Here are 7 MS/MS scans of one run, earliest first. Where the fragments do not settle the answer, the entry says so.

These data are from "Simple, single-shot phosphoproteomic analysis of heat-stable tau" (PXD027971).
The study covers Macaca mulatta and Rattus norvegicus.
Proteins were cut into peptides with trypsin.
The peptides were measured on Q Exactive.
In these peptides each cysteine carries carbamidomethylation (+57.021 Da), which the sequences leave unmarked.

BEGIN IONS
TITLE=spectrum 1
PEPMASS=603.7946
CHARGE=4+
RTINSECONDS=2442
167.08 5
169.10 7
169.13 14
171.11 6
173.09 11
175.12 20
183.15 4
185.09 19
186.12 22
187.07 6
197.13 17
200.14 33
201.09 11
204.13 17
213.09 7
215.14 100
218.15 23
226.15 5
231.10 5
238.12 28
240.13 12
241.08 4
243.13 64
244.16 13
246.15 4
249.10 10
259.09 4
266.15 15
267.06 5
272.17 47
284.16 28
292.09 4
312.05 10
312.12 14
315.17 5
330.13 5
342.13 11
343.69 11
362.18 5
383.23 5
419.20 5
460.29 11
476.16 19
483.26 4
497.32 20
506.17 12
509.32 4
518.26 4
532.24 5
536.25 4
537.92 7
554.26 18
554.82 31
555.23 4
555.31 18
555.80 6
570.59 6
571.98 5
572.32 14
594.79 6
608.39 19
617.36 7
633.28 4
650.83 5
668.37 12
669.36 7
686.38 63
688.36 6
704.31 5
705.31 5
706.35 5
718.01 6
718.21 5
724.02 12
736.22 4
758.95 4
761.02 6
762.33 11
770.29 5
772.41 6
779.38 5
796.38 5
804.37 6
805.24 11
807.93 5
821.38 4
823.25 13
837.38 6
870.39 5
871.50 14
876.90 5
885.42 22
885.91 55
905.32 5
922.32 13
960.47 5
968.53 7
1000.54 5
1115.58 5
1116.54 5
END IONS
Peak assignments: y2 204.13; y4 460.29; y6 686.38; y6^2 343.69; y8 871.50; y9 1000.54; y10 1115.58; y12^2 650.83; y14^2 779.38; y16^2 885.42; b2 243.13; y2-H2O 186.12; y3-NH3 315.17; y6-H2O 668.37; y6-NH3 669.36; y16-NH3^2 876.90; b8-NH3^2 419.20; b14-NH3^2 762.33; a2 215.14; int. EEA-H2O 312.12; int. EEA 330.13; int. PDE 342.13; int. PEKQ 483.26; y16^2 M+1 885.91
Top hit: LEEAAKPDEQGQDEGKPEKQGK at M+1
Certainty: 0.75
Alternative assignments: LEEAAKPDEQ[Deamidated]GQDEGKPEKQGK (prob. 0.10); something else (prob. 0.15)
Either deamidation, or the instrument picked a heavier isotope.
Precursor neutral mass: 2411.149 Da (M+1 peak)

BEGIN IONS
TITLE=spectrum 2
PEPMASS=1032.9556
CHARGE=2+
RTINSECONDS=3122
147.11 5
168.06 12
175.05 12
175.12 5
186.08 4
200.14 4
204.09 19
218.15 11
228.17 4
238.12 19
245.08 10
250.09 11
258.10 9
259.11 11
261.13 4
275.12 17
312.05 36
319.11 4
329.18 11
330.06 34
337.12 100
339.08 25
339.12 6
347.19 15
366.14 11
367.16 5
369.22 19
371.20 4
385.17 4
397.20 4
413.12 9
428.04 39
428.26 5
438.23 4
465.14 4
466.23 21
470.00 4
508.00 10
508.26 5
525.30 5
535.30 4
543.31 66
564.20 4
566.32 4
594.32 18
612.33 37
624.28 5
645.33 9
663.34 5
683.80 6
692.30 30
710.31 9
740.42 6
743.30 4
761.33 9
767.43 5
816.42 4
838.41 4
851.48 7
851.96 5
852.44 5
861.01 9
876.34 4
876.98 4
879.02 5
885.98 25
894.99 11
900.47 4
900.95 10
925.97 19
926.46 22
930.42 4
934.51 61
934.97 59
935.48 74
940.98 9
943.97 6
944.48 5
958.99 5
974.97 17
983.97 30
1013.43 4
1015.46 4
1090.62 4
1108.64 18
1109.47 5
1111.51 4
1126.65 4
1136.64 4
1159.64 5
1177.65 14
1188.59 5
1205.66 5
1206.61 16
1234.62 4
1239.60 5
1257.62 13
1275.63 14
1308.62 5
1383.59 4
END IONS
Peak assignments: y1 147.11; y2 218.15; y3 347.19; y5 543.31; y6 710.31; y7 838.41; y11 1206.61; b4 465.14; b5 564.20; b6 692.30; y2-H2O 200.14; y3-H2O 329.18; y4-H2O 428.26; y5-H2O 525.30; y6-H3PO4 612.33; y7-H3PO4 740.42; y11-H3PO4 1108.64; y11-H2O 1188.59; y12-H3PO4 1275.63; y15-H3PO4^2 816.42; y17-H3PO4^2 900.47; b3-H3PO4 238.12; b4-H3PO4 367.16; b5-H3PO4 466.23; b6-H3PO4 594.32; b7-H3PO4 761.33; b12-H3PO4 1257.62; p-H3PO4^2 983.97
Top hit: S[Phospho]PAEVKS[Phospho]PATVKS[Phospho]PVEAK
Certainty: 0.99
Monoisotopic mass: 2063.8983 Da | Precursor neutral mass: 2063.897 Da

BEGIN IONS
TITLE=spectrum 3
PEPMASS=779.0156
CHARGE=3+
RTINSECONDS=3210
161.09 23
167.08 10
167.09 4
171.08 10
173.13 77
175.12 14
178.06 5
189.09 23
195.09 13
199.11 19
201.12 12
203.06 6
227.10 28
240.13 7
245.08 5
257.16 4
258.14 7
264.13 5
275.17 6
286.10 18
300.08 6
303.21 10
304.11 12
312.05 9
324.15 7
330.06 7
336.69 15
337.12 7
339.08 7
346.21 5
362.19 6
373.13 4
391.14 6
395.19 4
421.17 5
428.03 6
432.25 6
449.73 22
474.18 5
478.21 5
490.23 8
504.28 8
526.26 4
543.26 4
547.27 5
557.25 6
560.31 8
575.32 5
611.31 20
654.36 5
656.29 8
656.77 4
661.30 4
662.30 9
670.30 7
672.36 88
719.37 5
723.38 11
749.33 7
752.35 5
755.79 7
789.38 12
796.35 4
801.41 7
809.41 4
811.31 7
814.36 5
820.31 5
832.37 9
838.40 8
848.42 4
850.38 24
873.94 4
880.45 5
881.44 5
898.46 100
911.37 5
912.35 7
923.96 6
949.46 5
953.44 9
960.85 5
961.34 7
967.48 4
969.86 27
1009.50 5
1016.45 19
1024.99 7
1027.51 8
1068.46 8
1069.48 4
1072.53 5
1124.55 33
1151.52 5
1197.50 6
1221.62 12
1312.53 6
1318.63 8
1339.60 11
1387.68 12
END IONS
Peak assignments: y2 275.17; y3 346.21; y5 504.28; y6 575.32; y7 672.36; y7^2 336.69; y8 801.41; y9 898.46; y9^2 449.73; y10 1027.51; y11 1124.55; y12 1221.62; y12^2 611.31; y19^2 1016.45; b2 189.09; b3 304.11; b4 391.14; b7 749.33; b8 850.38; y2-H2O 257.16; y2-NH3 258.14; y7-H2O 654.36; y9-H2O 880.45; y10-H2O 1009.50; y14-H3PO4 1387.68; y18-H3PO4^2 923.96; y19-H3PO4^2 967.48; y20-H3PO4^2 1024.99; b2-H2O 171.08; b3-H2O 286.10; b4-H2O 373.13; b5-H2O 474.18; b8-H2O 832.37; b11-H3PO4^2 557.25; b13-H3PO4 1339.60; b13-H3PO4^2 670.30; a2 161.09; int. TP 199.11; int. SN[Deamidated] 203.06; int. PE 227.10; int. PPE 324.15; int. PAGTAQ 526.26
Top hit: TSN[Deamidated]STEKTPS[Phospho]PPEPEPAGTAQK
Certainty: 0.90
Monoisotopic mass: 2334.0264 Da | Precursor neutral mass: 2334.025 Da

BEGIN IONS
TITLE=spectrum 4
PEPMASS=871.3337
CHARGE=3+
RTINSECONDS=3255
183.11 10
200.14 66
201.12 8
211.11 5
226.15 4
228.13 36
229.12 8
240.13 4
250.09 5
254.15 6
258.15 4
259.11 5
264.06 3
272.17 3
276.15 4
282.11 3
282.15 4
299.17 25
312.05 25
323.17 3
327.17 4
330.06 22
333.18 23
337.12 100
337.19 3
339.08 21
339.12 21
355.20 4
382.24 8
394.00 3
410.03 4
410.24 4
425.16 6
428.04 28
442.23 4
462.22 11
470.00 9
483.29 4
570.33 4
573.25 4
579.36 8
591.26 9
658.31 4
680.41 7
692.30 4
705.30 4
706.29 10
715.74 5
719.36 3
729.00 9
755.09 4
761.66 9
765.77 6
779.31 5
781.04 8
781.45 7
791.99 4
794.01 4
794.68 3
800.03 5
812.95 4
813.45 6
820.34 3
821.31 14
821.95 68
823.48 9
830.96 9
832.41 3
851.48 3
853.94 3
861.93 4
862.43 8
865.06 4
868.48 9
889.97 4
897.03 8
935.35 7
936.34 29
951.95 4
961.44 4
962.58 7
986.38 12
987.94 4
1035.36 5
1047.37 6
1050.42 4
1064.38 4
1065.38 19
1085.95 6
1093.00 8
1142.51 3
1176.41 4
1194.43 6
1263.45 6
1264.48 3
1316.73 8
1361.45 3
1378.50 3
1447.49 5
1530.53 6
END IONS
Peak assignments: y2 276.15; y3 333.18; y4 462.22; y5 591.26; y6 706.29; y7 821.31; y8 936.34; y9 1065.38; y10 1194.43; b2 228.13; b3 299.17; b7 680.41; b8 781.45; b9 868.48; y2-H2O 258.15; y5-H2O 573.25; y9-H2O 1047.37; y10-H2O 1176.41; y11-H2O 1263.45; b2-NH3 211.11; b3-NH3 282.15; b4-NH3 410.24; b5-NH3^2 254.15; a2 200.14; int. PGVT 355.20; int. KPGV 382.24; int. PGVTS 442.23
Top hit: NLAKPGVTST[Phospho]S[Phospho]DSEEDDDQ[Deamidated]EGEK
Certainty: 0.90
Monoisotopic mass: 2610.9735 Da | Precursor neutral mass: 2610.979 Da

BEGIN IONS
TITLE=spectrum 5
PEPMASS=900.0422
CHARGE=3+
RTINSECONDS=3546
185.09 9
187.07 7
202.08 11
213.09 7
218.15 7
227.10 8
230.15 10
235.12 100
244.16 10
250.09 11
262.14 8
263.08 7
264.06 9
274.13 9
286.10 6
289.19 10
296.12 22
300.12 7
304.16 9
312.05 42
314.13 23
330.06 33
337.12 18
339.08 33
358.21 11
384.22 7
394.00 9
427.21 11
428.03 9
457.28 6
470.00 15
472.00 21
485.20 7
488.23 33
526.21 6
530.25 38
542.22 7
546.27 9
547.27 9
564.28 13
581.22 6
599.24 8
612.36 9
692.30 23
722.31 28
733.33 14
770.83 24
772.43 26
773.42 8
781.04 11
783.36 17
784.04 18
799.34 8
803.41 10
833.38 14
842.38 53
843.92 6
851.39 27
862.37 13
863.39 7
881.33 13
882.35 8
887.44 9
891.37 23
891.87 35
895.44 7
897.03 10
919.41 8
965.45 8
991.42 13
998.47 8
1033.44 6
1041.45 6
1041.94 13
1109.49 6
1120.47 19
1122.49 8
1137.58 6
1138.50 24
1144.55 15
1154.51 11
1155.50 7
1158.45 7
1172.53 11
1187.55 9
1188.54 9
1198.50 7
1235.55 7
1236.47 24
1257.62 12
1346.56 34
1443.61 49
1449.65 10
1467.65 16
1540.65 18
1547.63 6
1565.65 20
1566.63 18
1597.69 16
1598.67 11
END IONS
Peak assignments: y2 218.15; y3 289.19; y5 547.27; y7 733.33; y8 862.37; y9 991.42; y10 1120.47; y12 1346.56; y13 1443.61; y13^2 722.31; y14 1540.65; y14^2 770.83; y15 1597.69; y15^2 799.34; y20^2 1041.94; y23^2 1198.50; b2 202.08; b12 1158.45; b3-NH3 286.10; b6-NH3 599.24; int. PSE-H2O 296.12; int. PDS 300.12; int. PSE 314.13
Top hit: NSTPSEPDSGQ[Deamidated]GPPPEEEEGEEEAAK
Certainty: 0.35
Alternative assignments: N[Deamidated]STPSEPDSGQGPPPEEEEGEEEAAK (prob. 0.35); NSTPSEPDSGQGPPPEEEEGEEEAAK at M+1 (prob. 0.20)
Either deamidation, or the instrument picked a heavier isotope.
Precursor neutral mass: 2697.105 Da

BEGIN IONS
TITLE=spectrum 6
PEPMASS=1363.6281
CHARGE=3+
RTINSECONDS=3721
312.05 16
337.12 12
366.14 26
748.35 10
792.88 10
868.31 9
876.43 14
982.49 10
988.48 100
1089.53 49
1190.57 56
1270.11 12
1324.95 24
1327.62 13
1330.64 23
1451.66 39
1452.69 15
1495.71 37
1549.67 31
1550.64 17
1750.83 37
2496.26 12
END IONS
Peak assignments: y9 988.48; y10 1089.53; y11 1190.57; y12 1327.62; y14 1495.71; y14^2 748.35; y17 1750.83; y25^2 1270.11; b7 868.31; b13 1549.67; b13-H3PO4 1451.66; p-H3PO4^3 1330.64
Top hit: AQS[Phospho]EESRPQSLQQPATSTTETPASPAHTTPQTQNTSGR at M+1
Certainty: 0.25
Alternative assignments: AQSEES[Phospho]RPQSLQQPATSTTETPASPAHTTPQTQNTSGR at M+1 (prob. 0.15); AQS[Phospho]EESRPQSLQQ[Deamidated]PATSTTETPASPAHTTPQTQNTSGR (prob. 0.05); AQSEESRPQS[Phospho]LQQPATSTTETPASPAHTTPQTQNTSGR at M+1 (prob. 0.05); something else (prob. 0.50)
Precursor neutral mass: 4087.862 Da (M+1 peak)

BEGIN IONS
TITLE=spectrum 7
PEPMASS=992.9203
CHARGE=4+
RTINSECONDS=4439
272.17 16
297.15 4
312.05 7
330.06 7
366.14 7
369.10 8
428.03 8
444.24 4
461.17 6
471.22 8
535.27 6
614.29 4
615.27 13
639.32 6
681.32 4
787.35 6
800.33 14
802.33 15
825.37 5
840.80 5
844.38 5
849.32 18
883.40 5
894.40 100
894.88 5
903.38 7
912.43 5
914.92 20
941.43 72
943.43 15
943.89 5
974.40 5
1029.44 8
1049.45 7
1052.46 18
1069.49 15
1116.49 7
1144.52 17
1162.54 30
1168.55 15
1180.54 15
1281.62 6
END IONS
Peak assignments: y5 535.27; y7 787.35; y8 844.38; y9 941.43; y9^2 471.22; y10 1069.49; y11 1168.55; y12 1281.62; y17^2 914.92; b6 615.27; b10 1029.44; y10-NH3 1052.46; b3-H2O 297.15
Top hit: GEKGQN[Deamidated]GEDLS[Phospho]TGGASPSAEGEPM[Oxidation]SESLVQPGHDSEATK at M+1
Certainty: 0.75
Alternative assignments: GEKGQNGEDLSTGGAS[Phospho]PSAEGEPM[Oxidation]SESLVQPGHDSEATK at M+2 (prob. 0.10); something else (prob. 0.15)
Precursor neutral mass: 3967.652 Da (M+1 peak)